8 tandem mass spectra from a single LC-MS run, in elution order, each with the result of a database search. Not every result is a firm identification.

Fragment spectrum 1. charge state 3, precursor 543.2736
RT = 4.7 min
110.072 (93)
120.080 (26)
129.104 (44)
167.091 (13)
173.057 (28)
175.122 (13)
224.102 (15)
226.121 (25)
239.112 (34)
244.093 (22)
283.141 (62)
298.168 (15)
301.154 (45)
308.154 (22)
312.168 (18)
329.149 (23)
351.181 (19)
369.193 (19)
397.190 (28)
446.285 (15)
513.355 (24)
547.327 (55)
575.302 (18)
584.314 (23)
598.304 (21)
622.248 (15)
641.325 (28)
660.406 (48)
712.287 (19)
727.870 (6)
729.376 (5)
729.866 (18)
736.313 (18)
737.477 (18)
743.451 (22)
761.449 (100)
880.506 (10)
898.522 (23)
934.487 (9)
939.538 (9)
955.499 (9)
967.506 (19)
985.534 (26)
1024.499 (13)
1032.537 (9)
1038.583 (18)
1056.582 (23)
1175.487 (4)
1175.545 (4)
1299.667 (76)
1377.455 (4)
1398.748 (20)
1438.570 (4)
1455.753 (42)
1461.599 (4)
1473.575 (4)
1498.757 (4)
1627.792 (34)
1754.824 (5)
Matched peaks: 761.449 -> y7; 110.072 -> imm H; 1299.667 -> y12; 547.327 -> y5; 660.406 -> y6; 301.154 -> a4; 1455.753 -> y14; 173.057 -> b2; 641.325 -> y12-H2O++; 985.534 -> y9; 329.149 -> b4; 584.314 -> y11-NH3++; 898.522 -> y8; 1056.582 -> y10; 244.093 -> internal DQ; 743.451 -> y7-H2O; 1398.748 -> y13; 712.287 -> b8-H2O; 1038.583 -> y10-H2O; 175.122 -> y1; 880.506 -> y8-H2O
Candidates: {"GN[Deamidated]GVDQASHTLTVATR": "fairly confident"}
Molecular formula: C66H110N22O26 | Monoisotopic mass: 1626.7962 Da | Cleavages seen: 10 of 15 | Neutral mass: 1626.799 Da

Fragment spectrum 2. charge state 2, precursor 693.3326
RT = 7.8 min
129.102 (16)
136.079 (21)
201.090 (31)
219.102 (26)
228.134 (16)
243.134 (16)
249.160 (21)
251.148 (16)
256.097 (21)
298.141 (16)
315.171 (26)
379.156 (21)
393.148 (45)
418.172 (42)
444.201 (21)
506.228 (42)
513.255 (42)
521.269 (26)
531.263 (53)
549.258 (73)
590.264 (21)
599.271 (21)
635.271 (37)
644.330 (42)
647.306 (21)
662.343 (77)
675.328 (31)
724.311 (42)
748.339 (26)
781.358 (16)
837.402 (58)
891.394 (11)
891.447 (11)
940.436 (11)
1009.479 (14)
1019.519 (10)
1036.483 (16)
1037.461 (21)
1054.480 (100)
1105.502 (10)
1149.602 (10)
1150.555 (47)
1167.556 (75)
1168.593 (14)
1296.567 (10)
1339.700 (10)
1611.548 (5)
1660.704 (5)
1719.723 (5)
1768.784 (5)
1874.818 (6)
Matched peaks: 1054.480 -> b10; 662.343 -> b7; 1167.556 -> b11; 549.258 -> b6; 837.402 -> y7; 531.263 -> b6-H2O; 1150.555 -> b11-NH3; 724.311 -> y6; 418.172 -> b5-H2O; 644.330 -> b7-H2O; 201.090 -> y2-H2O; 219.102 -> y2; 521.269 -> a6; 379.156 -> b4; 1037.461 -> b10-NH3; 228.134 -> internal NL; 243.134 -> internal LE; 1036.483 -> b10-H2O; 940.436 -> b9
Candidates: {"SSGFGLIYDNLEA": "confident"}
Molecular formula: C62H92N14O22 | Monoisotopic mass: 1384.6511 Da | Cleavages seen: 6 of 12 | Neutral mass: 1384.651 Da

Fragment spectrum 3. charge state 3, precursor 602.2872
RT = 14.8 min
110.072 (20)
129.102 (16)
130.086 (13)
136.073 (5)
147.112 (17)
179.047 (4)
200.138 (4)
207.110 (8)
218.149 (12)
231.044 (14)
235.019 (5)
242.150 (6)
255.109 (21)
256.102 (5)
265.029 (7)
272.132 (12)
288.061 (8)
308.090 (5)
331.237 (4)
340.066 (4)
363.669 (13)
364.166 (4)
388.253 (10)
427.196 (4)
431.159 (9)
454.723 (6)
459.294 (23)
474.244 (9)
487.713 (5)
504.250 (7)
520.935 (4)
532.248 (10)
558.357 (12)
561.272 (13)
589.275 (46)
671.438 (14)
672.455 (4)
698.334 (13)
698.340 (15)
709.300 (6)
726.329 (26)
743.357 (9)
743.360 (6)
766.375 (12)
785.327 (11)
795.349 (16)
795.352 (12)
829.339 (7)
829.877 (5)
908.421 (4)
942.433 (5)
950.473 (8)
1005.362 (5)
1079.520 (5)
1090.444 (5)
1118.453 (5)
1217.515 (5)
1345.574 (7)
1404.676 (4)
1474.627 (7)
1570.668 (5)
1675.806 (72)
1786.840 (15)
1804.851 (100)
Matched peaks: 1804.851 -> p; 589.275 -> b5; 726.329 -> b6; 459.294 -> y5; 255.109 -> b2-NH3; 110.072 -> imm H; 147.112 -> y1; 129.102 -> y1-H2O; 671.438 -> y7; 698.334 -> a6; 130.086 -> y1-NH3; 363.669 -> b6++; 558.357 -> y6; 218.149 -> y2; 272.132 -> b2; 388.253 -> y4; 532.248 -> b4; 474.244 -> internal RPYG; 1474.627 -> b11; 242.150 -> internal AGL; 709.300 -> b10++; 1079.520 -> y8; 829.877 -> b13++; 1570.668 -> b12-NH3; 136.073 -> imm Y; 331.237 -> y3; 200.138 -> y2-H2O
Candidates: {"DRPYGHC[Glutathione]LVAGLAK": "fairly confident"}
Molecular formula: C76H121N23O24S2 | Monoisotopic mass: 1803.8396 Da | Cleavages seen: 11 of 13 | Neutral mass: 1803.840 Da

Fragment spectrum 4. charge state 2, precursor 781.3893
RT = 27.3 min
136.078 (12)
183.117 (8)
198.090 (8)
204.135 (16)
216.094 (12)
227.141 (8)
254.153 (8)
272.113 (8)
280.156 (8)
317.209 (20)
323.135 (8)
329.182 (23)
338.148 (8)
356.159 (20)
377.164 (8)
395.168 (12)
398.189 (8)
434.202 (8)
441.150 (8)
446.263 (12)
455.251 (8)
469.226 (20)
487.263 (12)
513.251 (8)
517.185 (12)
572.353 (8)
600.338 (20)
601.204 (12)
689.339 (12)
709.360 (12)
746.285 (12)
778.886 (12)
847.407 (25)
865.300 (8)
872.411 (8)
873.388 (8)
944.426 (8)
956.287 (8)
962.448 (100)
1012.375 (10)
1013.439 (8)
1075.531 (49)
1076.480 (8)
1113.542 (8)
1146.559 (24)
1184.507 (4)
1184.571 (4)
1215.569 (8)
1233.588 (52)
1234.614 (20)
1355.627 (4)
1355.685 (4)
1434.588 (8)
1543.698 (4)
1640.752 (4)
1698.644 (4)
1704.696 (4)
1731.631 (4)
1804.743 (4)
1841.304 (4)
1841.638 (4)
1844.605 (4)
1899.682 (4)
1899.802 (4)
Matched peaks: 962.448 -> y9; 1233.588 -> y12; 1075.531 -> y10; 847.407 -> y8; 1146.559 -> y11; 329.182 -> b4; 600.338 -> b7; 204.135 -> y2; 216.094 -> b3; 446.263 -> y4; 689.339 -> y6; 709.360 -> y14++; 198.090 -> b3-H2O; 944.426 -> y9-H2O; 1215.569 -> y12-H2O
Candidates: {"GSALSALN[Deamidated]GTNEEIGK": "confident"}
Molecular formula: C64H108N18O27 | Monoisotopic mass: 1560.7631 Da | Cleavages seen: 10 of 15 | Neutral mass: 1560.764 Da

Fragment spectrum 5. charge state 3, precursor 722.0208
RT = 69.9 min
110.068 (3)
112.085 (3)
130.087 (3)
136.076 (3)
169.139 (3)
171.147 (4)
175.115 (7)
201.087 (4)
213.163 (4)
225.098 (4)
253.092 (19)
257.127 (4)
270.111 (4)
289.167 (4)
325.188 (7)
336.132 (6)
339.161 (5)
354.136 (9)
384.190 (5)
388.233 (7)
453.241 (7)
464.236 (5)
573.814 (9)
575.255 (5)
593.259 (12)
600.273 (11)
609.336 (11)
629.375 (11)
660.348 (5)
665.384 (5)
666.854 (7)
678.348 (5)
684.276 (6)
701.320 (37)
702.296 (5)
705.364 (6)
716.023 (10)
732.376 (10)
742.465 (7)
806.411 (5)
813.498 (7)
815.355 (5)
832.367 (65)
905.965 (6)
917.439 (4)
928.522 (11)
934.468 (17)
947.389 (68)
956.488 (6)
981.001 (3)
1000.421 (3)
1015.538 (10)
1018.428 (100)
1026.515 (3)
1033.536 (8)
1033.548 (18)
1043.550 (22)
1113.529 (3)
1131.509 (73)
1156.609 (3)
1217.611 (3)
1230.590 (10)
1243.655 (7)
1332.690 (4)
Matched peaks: 1018.428 -> y10; 1131.509 -> y11; 947.389 -> y9; 832.367 -> y8; 701.320 -> y7; 253.092 -> b2; 1033.548 -> b9; 934.468 -> b8; 609.336 -> b11++; 600.273 -> y6; 716.023 -> p-H2O+++; 732.376 -> b13++; 1230.590 -> y12; 1015.538 -> b9-H2O; 354.136 -> b3; 573.814 -> b10++; 325.188 -> internal PVQ; 666.854 -> b12++; 175.115 -> y1; 336.132 -> b3-H2O; 905.965 -> y17++; 956.488 -> y18++; 660.348 -> b6-H2O; 806.411 -> b7; 678.348 -> b6; 225.098 -> a2; 257.127 -> internal QQ; 917.439 -> b8-NH3; 1332.690 -> b12; 1000.421 -> y10-H2O
Candidates: {"DHTKPVQQVLADMTN[Ammonia-loss]GGVDR": "leaning"}
Neutral mass: 2163.041 Da

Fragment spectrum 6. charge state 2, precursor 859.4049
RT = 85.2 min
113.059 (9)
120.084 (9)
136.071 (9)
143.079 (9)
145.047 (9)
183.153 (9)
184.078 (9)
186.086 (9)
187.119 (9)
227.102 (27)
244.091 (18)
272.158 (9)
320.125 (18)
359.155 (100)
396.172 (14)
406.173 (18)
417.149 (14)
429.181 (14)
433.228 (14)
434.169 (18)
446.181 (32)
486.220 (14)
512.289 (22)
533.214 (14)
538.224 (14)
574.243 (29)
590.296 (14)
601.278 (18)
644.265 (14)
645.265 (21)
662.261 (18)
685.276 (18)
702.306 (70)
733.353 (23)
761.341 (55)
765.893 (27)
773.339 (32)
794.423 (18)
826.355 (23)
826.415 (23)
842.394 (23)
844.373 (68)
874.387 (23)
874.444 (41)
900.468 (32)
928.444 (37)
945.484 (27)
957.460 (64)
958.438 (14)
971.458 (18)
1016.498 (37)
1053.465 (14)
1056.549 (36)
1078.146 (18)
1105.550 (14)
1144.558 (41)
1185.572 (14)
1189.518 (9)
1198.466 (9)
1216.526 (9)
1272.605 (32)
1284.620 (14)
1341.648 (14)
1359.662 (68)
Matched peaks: 359.155 -> y3; 702.306 -> y6; 844.373 -> y8; 1359.662 -> b13; 957.460 -> y9; 761.341 -> b7; 1144.558 -> b11; 874.444 -> b8; 928.444 -> b9-NH3; 1016.498 -> b10; 1056.549 -> y10; 773.339 -> y7; 1272.605 -> b12; 446.181 -> y4; 574.243 -> y5; 227.102 -> internal PE; 945.484 -> b9; 826.355 -> y8-H2O; 733.353 -> a7; 406.173 -> a4; 685.276 -> y6-NH3; 244.091 -> y2-H2O; 320.125 -> internal DGF; 434.169 -> b4; 1185.572 -> y11; 644.265 -> b6-H2O; 1284.620 -> y12; 1341.648 -> b13-H2O; 143.079 -> internal AA
Candidates: {"NDGFVEVLAAQQSPEN": "confident"}
Molecular formula: C73H112N20O28 | Monoisotopic mass: 1716.7955 Da | Cleavages seen: 10 of 15 | Neutral mass: 1716.795 Da

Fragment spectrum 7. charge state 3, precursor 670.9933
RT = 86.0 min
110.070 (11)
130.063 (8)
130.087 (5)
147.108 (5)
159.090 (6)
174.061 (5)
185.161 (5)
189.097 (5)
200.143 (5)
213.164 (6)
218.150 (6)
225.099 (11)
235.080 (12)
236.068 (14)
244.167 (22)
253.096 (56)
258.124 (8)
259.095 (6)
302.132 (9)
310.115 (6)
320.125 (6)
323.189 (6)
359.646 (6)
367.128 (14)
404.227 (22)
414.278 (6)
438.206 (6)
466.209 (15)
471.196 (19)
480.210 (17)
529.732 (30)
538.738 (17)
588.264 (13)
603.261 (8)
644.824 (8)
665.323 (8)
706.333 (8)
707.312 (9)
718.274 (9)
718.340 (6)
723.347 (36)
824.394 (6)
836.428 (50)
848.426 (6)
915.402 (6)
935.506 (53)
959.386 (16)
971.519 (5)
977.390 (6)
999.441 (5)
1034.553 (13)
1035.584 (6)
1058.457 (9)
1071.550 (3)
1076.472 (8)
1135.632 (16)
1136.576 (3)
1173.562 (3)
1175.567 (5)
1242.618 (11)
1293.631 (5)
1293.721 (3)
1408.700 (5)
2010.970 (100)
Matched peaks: 2010.970 -> p; 253.096 -> b2; 935.506 -> y7; 836.428 -> y6; 723.347 -> y5; 529.732 -> b11-H2O++; 404.227 -> y3; 538.738 -> b11++; 480.210 -> b10-H2O++; 959.386 -> b10-H2O; 1135.632 -> y9; 466.209 -> b5; 1034.553 -> y8; 588.264 -> b12++; 235.080 -> b2-H2O; 110.070 -> imm H; 225.099 -> a2; 1058.457 -> b11-H2O; 302.132 -> b6++; 665.323 -> p-NH3+++; 706.333 -> y5-NH3; 644.824 -> b13++; 258.124 -> internal WA; 603.261 -> b6; 1076.472 -> b11; 218.150 -> y2; 320.125 -> internal W[Trp->Kynurenin]E; 359.646 -> b7++; 977.390 -> b10; 159.090 -> imm W; 310.115 -> b3; 438.206 -> a5; 130.087 -> y1-NH3; 1175.567 -> b12; 1408.700 -> y12
Candidates: {"DHGGVHDGTTVVLW[Trp->Kynurenin]EWAK": "fairly confident"}
Molecular formula: C90H131N25O28 | Monoisotopic mass: 2009.9595 Da | Cleavages seen: 12 of 17 | Neutral mass: 2009.958 Da

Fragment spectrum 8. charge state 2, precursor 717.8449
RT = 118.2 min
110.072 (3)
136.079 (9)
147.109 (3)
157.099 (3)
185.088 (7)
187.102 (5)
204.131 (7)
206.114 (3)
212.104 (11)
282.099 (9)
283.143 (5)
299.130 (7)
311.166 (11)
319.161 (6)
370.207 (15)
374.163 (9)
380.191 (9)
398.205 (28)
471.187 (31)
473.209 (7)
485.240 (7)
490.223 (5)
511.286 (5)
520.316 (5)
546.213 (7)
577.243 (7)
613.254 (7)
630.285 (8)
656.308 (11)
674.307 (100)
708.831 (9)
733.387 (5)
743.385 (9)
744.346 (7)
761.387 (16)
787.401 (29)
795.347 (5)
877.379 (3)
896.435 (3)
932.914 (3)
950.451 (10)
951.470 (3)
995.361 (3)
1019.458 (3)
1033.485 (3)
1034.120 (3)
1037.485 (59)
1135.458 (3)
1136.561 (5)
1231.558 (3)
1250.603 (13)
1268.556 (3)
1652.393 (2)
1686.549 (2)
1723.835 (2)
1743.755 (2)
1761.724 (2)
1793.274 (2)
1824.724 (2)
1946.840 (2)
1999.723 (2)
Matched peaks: 674.307 -> y7; 1037.485 -> y10; 471.187 -> internal PSGNN[Deamidated]; 787.401 -> y8; 398.205 -> b4; 761.387 -> b7; 370.207 -> a4; 1250.603 -> y12; 212.104 -> internal PN; 656.308 -> y7-H2O; 950.451 -> y9; 136.079 -> imm Y; 380.191 -> b4-H2O; 708.831 -> p-H2O++; 743.385 -> b7-H2O; 630.285 -> b6-H2O; 204.131 -> y2; 299.130 -> b3; 485.240 -> b5; 744.346 -> b7-NH3; 319.161 -> y3; 1136.561 -> y11; 490.223 -> y5; 733.387 -> a7; 157.099 -> a2; 1231.558 -> b12
Candidates: {"SPNVSYIPSGNN[Deamidated]GK": "confident"}
Molecular formula: C61H95N17O23 | Monoisotopic mass: 1433.6787 Da | Cleavages seen: 9 of 13 | Neutral mass: 1433.675 Da

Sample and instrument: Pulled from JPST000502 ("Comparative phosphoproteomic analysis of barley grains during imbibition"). Conditions of this sample: organism: Hordeum vulgare; strain: Golden Promise; material: embryo; extract: phosphopeptide enrichment (HAMMOC, titania). The proteins were cleaved with trypsin. The spectra were recorded on TripleTOF 5600.